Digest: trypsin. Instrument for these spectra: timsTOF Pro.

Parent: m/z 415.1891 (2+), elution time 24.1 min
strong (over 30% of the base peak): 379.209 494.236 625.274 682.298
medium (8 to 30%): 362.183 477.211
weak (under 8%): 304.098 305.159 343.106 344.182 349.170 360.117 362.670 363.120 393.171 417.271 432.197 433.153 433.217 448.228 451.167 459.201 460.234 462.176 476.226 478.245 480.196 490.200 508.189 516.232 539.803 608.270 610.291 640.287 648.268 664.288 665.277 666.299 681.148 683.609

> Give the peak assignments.
379.209 -> y3 +GFR, 494.236 -> y4 +D, 625.274 -> y5 +M, 682.298 -> y6 +G, 451.167 -> b4, 508.189 -> b5 +G, 305.159 -> y2-17, 362.183 -> y3-17, 476.226 -> y4-18, 477.211 -> y4-17, 664.288 -> y6-18, 665.277 -> y6-17, 433.153 -> b4-18, 304.098 -> internal-GMD

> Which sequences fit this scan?
FGMDGFR
Estimated confidence: 99%